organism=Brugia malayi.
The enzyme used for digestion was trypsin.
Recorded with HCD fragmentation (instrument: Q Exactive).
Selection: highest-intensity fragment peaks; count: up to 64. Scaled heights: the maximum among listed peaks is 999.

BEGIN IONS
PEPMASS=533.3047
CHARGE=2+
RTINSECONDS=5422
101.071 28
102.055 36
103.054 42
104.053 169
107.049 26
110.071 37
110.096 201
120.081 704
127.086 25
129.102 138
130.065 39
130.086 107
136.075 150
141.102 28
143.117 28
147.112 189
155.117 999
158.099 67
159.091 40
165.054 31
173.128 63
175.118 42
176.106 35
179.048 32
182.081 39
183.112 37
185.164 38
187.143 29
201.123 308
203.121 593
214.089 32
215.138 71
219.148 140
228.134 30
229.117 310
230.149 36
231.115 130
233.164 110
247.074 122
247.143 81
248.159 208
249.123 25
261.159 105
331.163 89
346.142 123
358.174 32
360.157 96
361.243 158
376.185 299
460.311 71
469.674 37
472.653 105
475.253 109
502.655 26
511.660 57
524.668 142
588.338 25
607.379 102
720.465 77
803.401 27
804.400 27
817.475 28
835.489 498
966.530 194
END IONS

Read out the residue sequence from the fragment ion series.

Since the precursor at m/z 533.3047 has charge 2+, its neutral mass is 1064.595 Da.

y ladder (C-terminus first), start = water + proton (19.018):
y1 147.112: +128.094 = K
y2 248.159: +101.047 = T
y3 361.243: +113.084 = L/I
y4 460.311: +99.068 = V
y5 607.379: +147.068 = F
y6 720.465: +113.086 = L/I
y7 835.489: +115.024 = D
y8 966.530: +131.041 = M
From the final y ion to the full peptide (MH+): 99.07 = V

Reading the b ions from the N-terminus, with a proton (1.007) as the start:
b2 231.115: +230.108 = a gap that may be E + T, or M + V (this step gives no order)
b3 346.142: +115.027 = D

Peptide matched to the spectrum: VMDLFVLTK, computed mass 1064.594 Da. The mass differences alone cannot distinguish L from I.

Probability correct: 99%
Assigned peaks:
104.05,Imm-M
120.08,Imm-F
129.10,y1-H2O
130.09,y1-NH3
147.11,y1
187.14,internal-LT-CO
201.12,internal-DL-CO
203.12,a2
215.14,internal-LT
219.15,internal-FV-CO
229.12,internal-DL
230.15,y2-H2O
231.12,b2
233.16,internal-LF-CO
247.07,internal-MD
247.14,internal-FV
248.16,y2
261.16,internal-LF
346.14,b3
360.16,internal-MDL
361.24,y3
376.19,internal-DLF
460.31,y4
475.25,y8-NH3^2
607.38,y5
720.47,y6
817.48,y7-H2O
835.49,y7
966.53,y8